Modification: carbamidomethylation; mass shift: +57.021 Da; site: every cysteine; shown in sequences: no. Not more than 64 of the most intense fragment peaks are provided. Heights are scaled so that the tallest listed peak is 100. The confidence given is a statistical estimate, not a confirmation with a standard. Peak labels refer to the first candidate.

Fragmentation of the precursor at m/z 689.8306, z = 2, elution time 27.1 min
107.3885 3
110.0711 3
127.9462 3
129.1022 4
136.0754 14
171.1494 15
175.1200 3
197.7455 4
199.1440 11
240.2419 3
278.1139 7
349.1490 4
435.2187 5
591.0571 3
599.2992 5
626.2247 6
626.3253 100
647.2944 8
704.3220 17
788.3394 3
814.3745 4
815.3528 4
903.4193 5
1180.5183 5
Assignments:
* 435.22 = y5
* 647.29 = y7 +PN[Deamidated]
* 704.32 = y8 +G
* 903.42 = y10 +AQ
* 1180.52 = y12 +YN
* 199.14 = b2 +VV
* 129.10 = y1-H2O
* 814.37 = y9-H2O
* 815.35 = y9-NH3
* 171.15 = a2
* 349.15 = internal YNA
* 136.08 = Imm-Y
Putative peptide: VVYNAQGPN[Deamidated]GSSGK
Reliability: 90%
Elemental formula: C58H91N17O22 | Bond coverage: 5 of 13 | From protein: Ras-related protein Rab-27B (RAB27B, O00194) | Location: 51-64 | Taxon: Homo sapiens | Residues the ladder does not order: Y3-N4, A5-Q6, P8-N9, G10-K14

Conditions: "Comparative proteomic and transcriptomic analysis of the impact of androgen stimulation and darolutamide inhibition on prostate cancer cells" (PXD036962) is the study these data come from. Source species: Homo sapiens. Recorded for this sample: strain: VCaP; material: prostate cancer cell line. The digestion used trypsin. Measured on Q Exactive Plus (HCD).